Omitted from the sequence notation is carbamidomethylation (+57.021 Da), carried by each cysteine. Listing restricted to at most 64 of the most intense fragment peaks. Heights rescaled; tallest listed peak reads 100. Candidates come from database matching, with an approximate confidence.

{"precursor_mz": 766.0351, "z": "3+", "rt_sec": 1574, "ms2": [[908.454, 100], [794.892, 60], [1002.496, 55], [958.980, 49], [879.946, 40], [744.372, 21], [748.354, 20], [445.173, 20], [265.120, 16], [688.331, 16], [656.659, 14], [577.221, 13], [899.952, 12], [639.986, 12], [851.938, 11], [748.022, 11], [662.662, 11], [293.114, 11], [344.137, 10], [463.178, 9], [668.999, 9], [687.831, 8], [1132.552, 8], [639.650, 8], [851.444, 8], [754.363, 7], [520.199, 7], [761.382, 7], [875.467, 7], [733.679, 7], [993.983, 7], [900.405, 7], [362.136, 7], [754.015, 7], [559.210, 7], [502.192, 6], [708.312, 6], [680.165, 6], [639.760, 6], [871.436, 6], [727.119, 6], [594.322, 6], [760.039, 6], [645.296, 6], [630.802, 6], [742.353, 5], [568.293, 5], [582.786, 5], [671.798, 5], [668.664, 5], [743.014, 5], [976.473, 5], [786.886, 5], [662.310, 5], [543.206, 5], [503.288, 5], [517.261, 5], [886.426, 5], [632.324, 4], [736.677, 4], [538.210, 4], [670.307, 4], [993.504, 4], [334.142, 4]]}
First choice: EYSTGGITINQEELEENKNK (99%)
Monoisotopic mass: 2295.0866 Da
Precursor error: -1.4 ppm
Backbone bonds with an ion: 13 of 19
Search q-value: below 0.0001
Order taken from the database: E1-Y2, E12-L14, N17-K20
Peak annotations:
a(2) 265.120
b(2) 293.114
b(3)-H2O 362.136
b(4)-H2O 463.178
y(4) 503.288
b(5)-H2O 520.199
b(5) 538.210
b(6)-H2O 577.221
y(10)²⁺ 630.802
y(5) 632.324
y(18)³⁺ 668.664
y(18)³⁺ iso1 668.999
y(11)²⁺ 687.831
b(7) 708.312
y(12)²⁺ 744.372
precursor-H2O³⁺ 760.039
y(6) 761.382
y(13)²⁺ 794.892
y(14)²⁺ 851.444
y(14)²⁺ iso1 851.938
y(15)-NH3²⁺ 871.436
y(15)²⁺ 879.946
y(16)-NH3²⁺ 899.952
y(16)²⁺ 908.454
y(17)²⁺ 958.980
y(18)-H2O²⁺ 993.504
y(18)-NH3²⁺ 993.983
y(18)²⁺ 1002.496
y(9) 1132.552

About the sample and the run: The material is from Flavobacterium sp. F52. Recorded for this sample: material: whole cells; medium: minimal A medium with glucose. Proteins were subjected to digestion with trypsin. The spectra were recorded on Orbitrap Fusion.